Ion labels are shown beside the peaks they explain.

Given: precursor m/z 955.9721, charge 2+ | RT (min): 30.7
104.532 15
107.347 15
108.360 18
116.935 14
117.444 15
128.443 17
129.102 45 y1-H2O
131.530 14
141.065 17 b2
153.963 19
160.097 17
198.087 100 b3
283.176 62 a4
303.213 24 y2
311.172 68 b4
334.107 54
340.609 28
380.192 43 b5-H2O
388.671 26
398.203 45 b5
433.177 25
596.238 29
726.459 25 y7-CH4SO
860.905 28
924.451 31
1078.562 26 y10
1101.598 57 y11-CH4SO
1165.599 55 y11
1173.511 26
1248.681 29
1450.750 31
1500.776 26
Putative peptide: [+26.0157]-GGGLSSNFSSSNAIM[+15.9949]GVRK - 40%; anything else - 60%
Precursor neutral mass: 1909.930 Da

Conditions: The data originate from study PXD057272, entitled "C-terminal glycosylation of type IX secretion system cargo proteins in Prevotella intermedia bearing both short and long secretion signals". The analysed material came from Prevotella intermedia ATCC 25611 = DSM 20706. Sample conditions: strain: ATCC 25611; medium: brain-heart infusion and tryptic soy broth with hemin, vitamin K and cysteine; time: 24 h growth. enzyme=trypsin. The peptides were measured on Orbitrap Fusion Lumos.